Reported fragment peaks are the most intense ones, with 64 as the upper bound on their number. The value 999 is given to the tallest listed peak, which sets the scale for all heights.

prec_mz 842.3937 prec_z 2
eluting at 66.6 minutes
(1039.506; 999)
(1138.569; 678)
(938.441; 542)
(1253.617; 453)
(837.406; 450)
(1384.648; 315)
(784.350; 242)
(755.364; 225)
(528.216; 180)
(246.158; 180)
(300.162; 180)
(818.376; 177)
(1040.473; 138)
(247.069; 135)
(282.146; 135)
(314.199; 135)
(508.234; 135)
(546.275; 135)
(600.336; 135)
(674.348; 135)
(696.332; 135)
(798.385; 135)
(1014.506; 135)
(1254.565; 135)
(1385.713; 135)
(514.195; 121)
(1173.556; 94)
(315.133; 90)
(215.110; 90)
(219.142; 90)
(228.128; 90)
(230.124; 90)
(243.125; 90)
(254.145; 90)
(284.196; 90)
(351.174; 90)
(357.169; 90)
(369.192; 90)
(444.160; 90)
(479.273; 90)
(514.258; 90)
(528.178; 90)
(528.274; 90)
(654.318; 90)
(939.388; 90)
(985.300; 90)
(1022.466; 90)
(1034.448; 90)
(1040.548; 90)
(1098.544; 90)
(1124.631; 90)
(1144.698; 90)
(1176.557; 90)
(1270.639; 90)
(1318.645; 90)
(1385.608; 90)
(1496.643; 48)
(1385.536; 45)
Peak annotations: 246.158 y2 | 282.146 b3-18 | 300.162 b3 | 528.216 b5-18 | 528.274 y4-18 | 546.275 y4 | 674.348 y5 | 837.406 y6 | 938.441 y7 | 1022.466 y8-17 | 1039.506 y8 | 1138.569 y9 | 1253.617 y10 | 1384.648 y11
Sequences that fit: {"EGLMDVTTYQNWAR": "very strong, 99%"}
Mods: none
Theoretical neutral mass: 1682.7723 Da
Precursor mass error: +0.4 ppm
Explained intensity: 49%
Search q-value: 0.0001
Neutral mass: 1682.773 Da
Residues the ladder does not order: E1-L3, N11-W12, A13-R14

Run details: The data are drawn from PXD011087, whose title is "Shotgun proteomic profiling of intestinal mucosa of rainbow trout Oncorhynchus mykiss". In terms of species, the sample is from Oncorhynchus mykiss. Enzymatic digestion was performed using trypsin. Run on TripleTOF 5600.